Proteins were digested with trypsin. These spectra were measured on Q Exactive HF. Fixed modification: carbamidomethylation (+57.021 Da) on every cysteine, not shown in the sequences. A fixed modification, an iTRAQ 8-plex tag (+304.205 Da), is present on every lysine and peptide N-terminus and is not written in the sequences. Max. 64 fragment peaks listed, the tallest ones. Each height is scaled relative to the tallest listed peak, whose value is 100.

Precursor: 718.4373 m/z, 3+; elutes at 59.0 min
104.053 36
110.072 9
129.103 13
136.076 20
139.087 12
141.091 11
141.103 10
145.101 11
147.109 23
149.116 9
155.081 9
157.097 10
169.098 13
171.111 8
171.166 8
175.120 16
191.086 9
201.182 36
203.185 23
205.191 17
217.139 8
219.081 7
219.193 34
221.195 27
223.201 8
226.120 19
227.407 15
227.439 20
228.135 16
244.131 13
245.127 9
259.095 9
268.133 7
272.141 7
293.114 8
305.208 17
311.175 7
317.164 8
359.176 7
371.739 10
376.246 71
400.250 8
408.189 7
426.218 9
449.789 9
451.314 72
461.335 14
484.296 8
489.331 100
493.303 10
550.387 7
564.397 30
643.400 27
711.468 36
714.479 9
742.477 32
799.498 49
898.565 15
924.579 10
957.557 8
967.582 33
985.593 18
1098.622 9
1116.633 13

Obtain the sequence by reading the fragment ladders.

The neutral mass calculated from the precursor m/z 718.4373 and charge 3+ is 2152.290 Da.

y series, C-terminal end first, starting from the mass of water plus a proton (19.018):
y1 451.314: +432.296 = K(+304.21)
y2 564.397: +113.083 = L/I
y3 711.468: +147.071 = F
y5 924.579: +213.111 = a gap (could be G + R, or N + V, in either order)
Beyond the last y ion, up to the whole peptide (MH+): 1228.72 = a gap (residues unknown)

The b ions, taken from the N-terminus, build up from a proton (1.007):
b1 376.246: +375.239 = A with the terminal +304.21
b2 489.331: +113.085 = L/I
b4 643.400: +154.069 = a gap (could be G + P, in either order)
b5 742.477: +99.077 = V
b6 799.498: +57.021 = G
b7 898.565: +99.067 = V
b8 985.593: +87.028 = S
b9 1116.633: +131.040 = M

Given the precursor mass, the b ion at 1116.633 and the y ion at 924.579 break bonds that are 113.09 apart: L/I

Putting the steps together: AL<154.069>VGVSML<213.111>FLK. This is not a full sequence. Each L may be isoleucine.

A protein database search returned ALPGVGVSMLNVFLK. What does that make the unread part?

PG accounts for the 154.069 gap (calc. 154.074).
NV accounts for the 213.111 gap (calc. 213.111).
Whole peptide: calculated 2152.290 Da, measured 2152.290.

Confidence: high
Ions assigned:
b2: 489.331
y1: 451.314
b1: 376.246
b6: 799.498
M immonium: 104.053
y3: 711.468
b8-H2O: 967.582
b5: 742.477
y2: 564.397
b4: 643.400
b8: 985.593
whole tag: 305.208
b7: 898.565
a2: 461.335
b9: 1116.633
GV-CO internal: 129.103
y5: 924.579
GV internal: 157.097
SM-CO internal: 191.086
PG internal: 155.081
b9-H2O: 1098.622
a5: 714.479
SM internal: 219.081